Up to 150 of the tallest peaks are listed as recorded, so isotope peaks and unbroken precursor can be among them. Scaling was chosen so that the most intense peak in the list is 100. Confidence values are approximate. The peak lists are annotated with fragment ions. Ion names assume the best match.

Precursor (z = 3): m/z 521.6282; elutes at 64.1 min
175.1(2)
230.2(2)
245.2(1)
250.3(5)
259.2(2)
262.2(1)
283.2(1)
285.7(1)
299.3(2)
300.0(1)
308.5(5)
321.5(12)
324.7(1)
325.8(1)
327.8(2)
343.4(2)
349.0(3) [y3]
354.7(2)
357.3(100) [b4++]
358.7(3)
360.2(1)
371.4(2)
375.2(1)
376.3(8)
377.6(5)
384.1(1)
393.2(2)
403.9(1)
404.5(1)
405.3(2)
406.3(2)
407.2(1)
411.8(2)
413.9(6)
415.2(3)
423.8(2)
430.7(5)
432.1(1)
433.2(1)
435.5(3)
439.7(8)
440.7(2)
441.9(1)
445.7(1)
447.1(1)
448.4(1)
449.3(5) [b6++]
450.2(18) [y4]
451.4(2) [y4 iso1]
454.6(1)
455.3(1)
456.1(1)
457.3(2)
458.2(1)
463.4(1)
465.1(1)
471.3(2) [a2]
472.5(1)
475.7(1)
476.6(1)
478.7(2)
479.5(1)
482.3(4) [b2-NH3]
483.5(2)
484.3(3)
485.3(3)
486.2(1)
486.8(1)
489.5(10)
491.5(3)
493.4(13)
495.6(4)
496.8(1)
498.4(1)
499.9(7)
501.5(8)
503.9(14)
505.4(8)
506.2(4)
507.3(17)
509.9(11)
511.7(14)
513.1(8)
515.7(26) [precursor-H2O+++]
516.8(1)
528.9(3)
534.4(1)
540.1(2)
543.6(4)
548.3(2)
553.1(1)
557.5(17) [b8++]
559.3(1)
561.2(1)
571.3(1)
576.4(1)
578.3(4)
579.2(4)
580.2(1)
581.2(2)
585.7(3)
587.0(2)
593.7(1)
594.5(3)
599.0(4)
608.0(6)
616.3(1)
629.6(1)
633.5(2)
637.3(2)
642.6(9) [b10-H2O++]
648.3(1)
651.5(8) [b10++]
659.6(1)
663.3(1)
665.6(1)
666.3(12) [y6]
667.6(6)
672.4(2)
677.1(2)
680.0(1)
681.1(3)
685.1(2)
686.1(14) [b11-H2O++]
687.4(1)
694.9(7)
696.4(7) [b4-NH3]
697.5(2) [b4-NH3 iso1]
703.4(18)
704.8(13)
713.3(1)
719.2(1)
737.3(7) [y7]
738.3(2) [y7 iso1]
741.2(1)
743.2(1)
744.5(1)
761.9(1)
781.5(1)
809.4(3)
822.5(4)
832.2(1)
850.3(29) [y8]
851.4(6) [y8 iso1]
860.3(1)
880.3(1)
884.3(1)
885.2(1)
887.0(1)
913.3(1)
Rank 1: [+229.1629]-IRVDLASETSSR
Confidence: secure, 99%
Mods: a TMT 6/10/11-plex tag on the N-terminus | Molecular formula: C62[13C]4H116N19[15N]O23 | Theoretical neutral mass: 1561.8627 Da | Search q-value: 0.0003 | Organism: Homo sapiens | Observed mass: 1561.863 Da | Order taken from the database: I1-D4, S7-E8, S11-R12

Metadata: The sample was taken from Homo sapiens. The sample: run type: fraction series; material: hiPSC-derived pancreatic endocrine cells and adult pancreatic islets (mixed in TMT pool); extract: basic pH reversed-phase peptide fraction. Enzyme: trypsin. The mass spectrometer used was Orbitrap Fusion, with CID as the fragmentation method. MS2 resolution: low (0.5 m/z tolerance).